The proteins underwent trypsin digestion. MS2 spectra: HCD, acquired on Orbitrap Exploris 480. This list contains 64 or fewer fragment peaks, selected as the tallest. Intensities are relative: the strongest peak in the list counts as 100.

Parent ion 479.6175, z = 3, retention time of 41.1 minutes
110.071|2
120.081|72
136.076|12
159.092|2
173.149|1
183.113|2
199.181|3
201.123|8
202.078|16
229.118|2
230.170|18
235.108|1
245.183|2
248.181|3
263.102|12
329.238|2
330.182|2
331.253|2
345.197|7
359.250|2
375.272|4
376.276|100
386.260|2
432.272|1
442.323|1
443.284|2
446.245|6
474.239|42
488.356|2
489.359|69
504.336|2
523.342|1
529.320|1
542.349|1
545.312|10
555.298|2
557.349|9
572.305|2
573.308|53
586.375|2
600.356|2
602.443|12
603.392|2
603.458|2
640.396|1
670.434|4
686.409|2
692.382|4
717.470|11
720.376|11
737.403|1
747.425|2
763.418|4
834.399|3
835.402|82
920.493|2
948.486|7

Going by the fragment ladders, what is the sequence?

The neutral mass calculated from the precursor m/z 479.6175 and charge 3+ is 1435.831 Da.

With water plus a proton (19.018) as the starting point, the y ladder from the C-terminus reads:
y1 376.276: +357.258 = K(+229.16)
y2 489.359: +113.083 = L/I
y3 602.443: +113.084 = L/I
y4 717.470: +115.027 = D
Taking the last y ion from MH+ leaves 719.37 = a stretch that the mass alone does not identify

Reading the b ions from the N-terminus, with a proton (1.007) as the start:
b1 345.197: +344.190 = D with the terminal +229.16
b2 474.239: +129.042 = E
b3 573.308: +99.069 = V
b4 720.376: +147.068 = F
b5 835.402: +115.026 = D
b6 948.486: +113.084 = L/I
Interval from the last b ion to the full peptide (MH+ less H2O): 470.34 = a gap consistent with K(+229.16) + L/I

matched_peptide = (tmt)-DEVFDLLK(tmt); calculated_mass = 1435.833 Da. The steps do not tell L from I, so the letters chosen there are not shown by the ladders.

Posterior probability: 99%
Ion assignments:
120.081	imm(F)
201.123	internal EV-28
229.118	internal EV
230.170	tag ion
235.108	internal FD-28
245.183	y2^2
263.102	internal FD
345.197	b1
359.250	y1-17
376.276	y1
446.245	a2
474.239	b2
489.359	y2
545.312	a3
555.298	b3-18
573.308	b3
602.443	y3
692.382	a4
717.470	y4
720.376	b4
835.402	b5
920.493	a6
948.486	b6